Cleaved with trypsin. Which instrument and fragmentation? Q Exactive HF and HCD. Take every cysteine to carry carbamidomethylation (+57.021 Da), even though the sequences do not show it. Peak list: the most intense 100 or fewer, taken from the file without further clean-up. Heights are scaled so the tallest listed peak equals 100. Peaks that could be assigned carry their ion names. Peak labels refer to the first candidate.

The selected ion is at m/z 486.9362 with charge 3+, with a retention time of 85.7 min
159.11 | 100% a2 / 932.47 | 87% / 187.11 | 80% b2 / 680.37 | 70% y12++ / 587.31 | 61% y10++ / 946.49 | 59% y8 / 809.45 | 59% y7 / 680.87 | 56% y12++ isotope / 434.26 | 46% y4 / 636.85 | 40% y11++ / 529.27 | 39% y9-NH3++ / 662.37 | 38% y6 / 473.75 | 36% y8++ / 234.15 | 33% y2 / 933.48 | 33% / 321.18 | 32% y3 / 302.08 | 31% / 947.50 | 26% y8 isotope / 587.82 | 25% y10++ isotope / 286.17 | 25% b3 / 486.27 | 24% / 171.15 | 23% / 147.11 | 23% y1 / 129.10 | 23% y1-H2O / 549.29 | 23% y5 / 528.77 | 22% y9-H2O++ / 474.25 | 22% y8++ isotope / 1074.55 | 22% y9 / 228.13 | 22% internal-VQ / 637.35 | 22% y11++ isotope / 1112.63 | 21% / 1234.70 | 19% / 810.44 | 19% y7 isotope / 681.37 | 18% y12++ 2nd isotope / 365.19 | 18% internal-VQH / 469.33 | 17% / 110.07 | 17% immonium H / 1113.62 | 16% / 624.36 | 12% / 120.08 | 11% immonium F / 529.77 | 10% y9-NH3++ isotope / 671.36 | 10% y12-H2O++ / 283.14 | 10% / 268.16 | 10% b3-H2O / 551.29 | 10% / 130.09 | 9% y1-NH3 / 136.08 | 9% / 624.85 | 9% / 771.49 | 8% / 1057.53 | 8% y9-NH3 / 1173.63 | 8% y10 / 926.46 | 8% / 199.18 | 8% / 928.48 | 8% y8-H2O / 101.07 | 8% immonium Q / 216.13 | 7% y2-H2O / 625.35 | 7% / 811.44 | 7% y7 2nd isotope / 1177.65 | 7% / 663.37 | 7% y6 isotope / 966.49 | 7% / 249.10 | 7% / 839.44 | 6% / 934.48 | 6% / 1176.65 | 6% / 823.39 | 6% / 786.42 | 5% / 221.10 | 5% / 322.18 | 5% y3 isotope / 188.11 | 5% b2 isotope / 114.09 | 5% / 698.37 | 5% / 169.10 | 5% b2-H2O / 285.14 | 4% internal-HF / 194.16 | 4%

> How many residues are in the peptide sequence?
13 residues in total.

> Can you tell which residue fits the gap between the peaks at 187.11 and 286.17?
The peaks are 99.06 apart, matching valine (V) with residue mass 99.07.

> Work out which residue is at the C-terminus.
K (lysine).

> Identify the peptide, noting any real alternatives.
VSVVQHFIDLSSK
How sure: very strong, 99%
Other possibilities: none close